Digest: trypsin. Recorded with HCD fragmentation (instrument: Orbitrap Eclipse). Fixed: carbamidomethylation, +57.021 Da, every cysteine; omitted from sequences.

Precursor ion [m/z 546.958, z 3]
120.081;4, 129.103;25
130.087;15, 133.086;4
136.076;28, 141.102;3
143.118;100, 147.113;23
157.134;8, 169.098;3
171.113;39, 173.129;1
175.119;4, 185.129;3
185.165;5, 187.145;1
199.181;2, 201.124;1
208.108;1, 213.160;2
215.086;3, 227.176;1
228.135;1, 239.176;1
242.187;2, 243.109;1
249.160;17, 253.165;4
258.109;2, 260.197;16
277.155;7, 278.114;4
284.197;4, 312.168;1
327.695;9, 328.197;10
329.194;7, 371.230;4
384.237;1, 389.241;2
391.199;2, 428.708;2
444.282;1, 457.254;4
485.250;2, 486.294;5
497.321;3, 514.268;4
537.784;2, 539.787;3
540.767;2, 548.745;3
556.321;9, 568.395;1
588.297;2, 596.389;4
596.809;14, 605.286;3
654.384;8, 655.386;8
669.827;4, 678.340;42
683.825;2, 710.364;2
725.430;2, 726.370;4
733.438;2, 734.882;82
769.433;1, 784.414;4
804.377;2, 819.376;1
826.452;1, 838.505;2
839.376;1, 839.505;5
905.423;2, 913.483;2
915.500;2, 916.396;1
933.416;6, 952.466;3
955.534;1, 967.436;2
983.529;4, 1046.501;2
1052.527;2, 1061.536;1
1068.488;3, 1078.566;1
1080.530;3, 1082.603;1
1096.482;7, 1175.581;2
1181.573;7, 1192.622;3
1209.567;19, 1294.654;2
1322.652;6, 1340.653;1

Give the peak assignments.
129.103 = y_1-18, 130.087 = y_1-17, 136.076 = imm(Y), 143.118 = a_2, 147.113 = y_1, 171.113 = b_2, 185.165 = VL-28 internal, 213.160 = VL internal, 242.187 = y_2-18, 243.109 = QN internal, 249.160 = LY-28 internal, 258.109 = QE internal, 260.197 = y_2, 277.155 = LY internal, 278.114 = YN internal, 284.197 = b_3, 371.230 = y_3-18, 389.241 = y_3, 391.199 = LYN internal, 539.787 = y_8(2+), 588.297 = y_9-17(2+), 596.809 = y_9(2+), 669.827 = y_10-17(2+), 678.340 = y_10(2+), 726.370 = y_11-17(2+), 734.882 = y_11(2+), 784.414 = y_12(2+), 915.500 = y_7, 1061.536 = y_8-17, 1078.566 = y_8, 1175.581 = y_9-17

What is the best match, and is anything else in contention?
AVLYNYRQNQELK
Match confidence: secure, 99%